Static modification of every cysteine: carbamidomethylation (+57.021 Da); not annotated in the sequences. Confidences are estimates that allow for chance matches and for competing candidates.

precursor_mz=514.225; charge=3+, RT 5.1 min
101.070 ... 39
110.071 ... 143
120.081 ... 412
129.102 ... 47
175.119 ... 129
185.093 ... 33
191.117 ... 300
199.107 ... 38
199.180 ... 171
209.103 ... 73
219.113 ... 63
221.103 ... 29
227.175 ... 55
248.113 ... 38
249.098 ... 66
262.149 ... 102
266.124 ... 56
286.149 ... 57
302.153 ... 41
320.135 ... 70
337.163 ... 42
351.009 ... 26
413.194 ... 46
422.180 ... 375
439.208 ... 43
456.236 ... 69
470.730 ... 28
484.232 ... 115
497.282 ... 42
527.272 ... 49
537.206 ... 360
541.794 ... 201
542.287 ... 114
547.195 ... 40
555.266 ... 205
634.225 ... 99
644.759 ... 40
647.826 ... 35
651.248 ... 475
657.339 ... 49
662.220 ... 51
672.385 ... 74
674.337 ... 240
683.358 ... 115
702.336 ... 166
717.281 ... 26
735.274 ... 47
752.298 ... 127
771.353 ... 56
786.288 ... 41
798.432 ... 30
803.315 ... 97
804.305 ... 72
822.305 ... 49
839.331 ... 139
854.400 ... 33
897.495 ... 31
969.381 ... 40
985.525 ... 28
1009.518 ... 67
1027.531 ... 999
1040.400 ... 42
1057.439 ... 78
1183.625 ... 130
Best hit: AFQHAFSTNDCSR
Assignment confidence: very high, 99%
Alternative assignments: none in contention
Mods: only the fixed ones
Elemental formula: C64H93N21O22S
Cleavages seen: 10 of 12
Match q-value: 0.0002
Measured neutral mass: 1539.653 Da
Order taken from the database: A1-F2, Q3-H4
Annotation: 101.07 immonium Q, 110.07 immonium H, 120.08 immonium F, 175.12 y1, 191.12 a2, 209.10 int. HA, 219.11 b2, 262.15 y2, 266.12 int. QH, 337.16 int. QHA, 413.19 int. FQH, 422.18 y3, 456.24 a4, 484.23 b4, 527.27 a5, 537.21 y4, 555.27 b5, 634.23 y5-NH3, 651.25 y5, 674.34 a6, 702.34 b6, 735.27 y6-NH3, 752.30 y6, 771.35 b7-H2O, 822.31 y7-NH3, 839.33 y7, 969.38 y8-NH3, 1040.40 y9-NH3, 1057.44 y9

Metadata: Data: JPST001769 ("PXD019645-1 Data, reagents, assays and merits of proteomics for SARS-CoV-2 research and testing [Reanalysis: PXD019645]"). The data also served to build spectral libraries for DIA and PRM assays of SARS-CoV-2 proteins. The peptides result from digestion with trypsin. Spectra from Orbitrap Fusion Lumos.